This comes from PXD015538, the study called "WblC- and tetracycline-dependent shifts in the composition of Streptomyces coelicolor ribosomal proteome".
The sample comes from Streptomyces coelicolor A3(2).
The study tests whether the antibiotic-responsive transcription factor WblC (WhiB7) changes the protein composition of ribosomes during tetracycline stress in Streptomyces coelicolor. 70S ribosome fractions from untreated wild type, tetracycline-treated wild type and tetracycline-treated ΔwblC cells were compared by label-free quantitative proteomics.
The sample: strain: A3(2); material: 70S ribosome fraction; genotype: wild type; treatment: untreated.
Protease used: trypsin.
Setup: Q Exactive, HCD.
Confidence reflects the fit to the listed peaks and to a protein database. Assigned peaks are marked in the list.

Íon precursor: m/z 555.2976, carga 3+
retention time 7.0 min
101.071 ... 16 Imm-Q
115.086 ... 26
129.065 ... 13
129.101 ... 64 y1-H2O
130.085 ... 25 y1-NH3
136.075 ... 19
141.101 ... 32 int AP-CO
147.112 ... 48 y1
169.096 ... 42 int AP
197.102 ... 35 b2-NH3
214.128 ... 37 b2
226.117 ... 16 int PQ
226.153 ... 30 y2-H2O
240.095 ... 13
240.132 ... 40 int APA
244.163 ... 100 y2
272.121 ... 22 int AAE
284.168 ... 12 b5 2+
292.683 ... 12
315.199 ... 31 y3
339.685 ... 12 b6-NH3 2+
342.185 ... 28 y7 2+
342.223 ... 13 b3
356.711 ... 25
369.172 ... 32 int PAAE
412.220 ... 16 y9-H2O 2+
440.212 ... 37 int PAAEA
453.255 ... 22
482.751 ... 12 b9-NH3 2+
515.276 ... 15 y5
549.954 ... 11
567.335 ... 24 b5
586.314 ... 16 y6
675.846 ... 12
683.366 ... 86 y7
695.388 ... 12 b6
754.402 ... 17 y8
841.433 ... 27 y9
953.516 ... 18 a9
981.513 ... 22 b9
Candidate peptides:
* GRKPQQQSAPAAEAPK	0.99
PTMs: none | Formula: C70H118N24O23 | Mass error: -5.5 ppm | Intensity explained: 86% | Bonds covered: 12 of 15 | Order not shown by the fragments: G1-R2, P4-Q5, A12-E13